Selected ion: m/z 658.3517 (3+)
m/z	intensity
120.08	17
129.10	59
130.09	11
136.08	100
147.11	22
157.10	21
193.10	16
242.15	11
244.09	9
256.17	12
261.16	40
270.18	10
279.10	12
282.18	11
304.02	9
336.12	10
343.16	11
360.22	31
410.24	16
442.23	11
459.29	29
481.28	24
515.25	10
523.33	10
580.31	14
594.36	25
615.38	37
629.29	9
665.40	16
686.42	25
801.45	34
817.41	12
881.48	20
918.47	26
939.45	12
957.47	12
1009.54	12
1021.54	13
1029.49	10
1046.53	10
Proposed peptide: APLAQIATN[Deamidated]AGYDAGVVVNK - 95%
PTMs: deamidation on N9
Elemental formula: C87H141N23O29
Calculated mass: 1972.0266 Da
Error: +3.4 ppm
Intensity explained: 78%
Cleavages seen: 14 of 19
From protein: Chaperonin GroEL (groEL, A0AAI8QI73)
Residues whose order the peaks leave open: A1-L3, A4-Q5, T8-N9, G15-V16
Fragment ions:
129.10 y1-H2O
130.09 y1-NH3
136.08 Imm-Y
147.11 y1
157.10 int. GV
242.15 int. QI
244.09 int. N[Deamidated]AG
256.17 int. GVV
261.16 y2
279.10 int. YD
282.18 b3
336.12 int. GYD
343.16 int. DAGV
360.22 y3
410.24 int. PLAQ
459.29 y4
481.28 b5
523.33 int. PLAQI
594.36 b6
615.38 y6
665.40 b7
686.42 y7
801.45 y8
881.48 b9
1009.54 b11
1021.54 y10

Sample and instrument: In terms of species, the sample is from Helicobacter cinaedi CCUG 18818 = ATCC BAA-847. Sample details: strain: ATCC BAA-847. Enzyme used for proteolysis: trypsin. The mass spectrometer was Q Exactive HF.